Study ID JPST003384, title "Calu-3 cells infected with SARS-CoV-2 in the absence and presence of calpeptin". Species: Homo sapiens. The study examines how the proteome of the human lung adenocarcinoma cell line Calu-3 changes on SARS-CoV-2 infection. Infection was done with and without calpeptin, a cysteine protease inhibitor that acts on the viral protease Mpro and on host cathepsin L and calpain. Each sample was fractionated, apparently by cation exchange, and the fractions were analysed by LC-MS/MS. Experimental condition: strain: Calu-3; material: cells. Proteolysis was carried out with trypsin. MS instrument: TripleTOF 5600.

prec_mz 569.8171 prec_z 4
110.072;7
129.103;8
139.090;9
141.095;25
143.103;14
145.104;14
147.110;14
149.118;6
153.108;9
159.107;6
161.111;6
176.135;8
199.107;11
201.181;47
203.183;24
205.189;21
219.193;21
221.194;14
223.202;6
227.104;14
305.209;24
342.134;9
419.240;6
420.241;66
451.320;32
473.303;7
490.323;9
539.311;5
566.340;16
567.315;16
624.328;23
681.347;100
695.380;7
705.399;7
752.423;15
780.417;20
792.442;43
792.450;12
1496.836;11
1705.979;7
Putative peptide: (+304.21)-DFGGVTNGK(+304.21)PEDK(+304.21), 99%
Molecular formula: C79[13C]21H162N25[15N]3O31; Calculated monoisotopic mass: 2275.2576 Da; Precursor mass error: -8.0 ppm; Cleavages seen: 9 of 12; Protein: Complex I assembly factor ACAD9, mitochondrial (ACAD9, Q9H845); Position in protein: 250-262; Taxon: Homo sapiens; Order taken from the database: T6-K9
Assignments:
199.107  internal PE-CO
227.104  internal PE
420.241  b1
451.320  y1
539.311  a2
566.340  y2
567.315  b2
624.328  b3
681.347  b4
695.380  y3
752.423  a5
780.417  b5
792.442  y4
1496.836  y8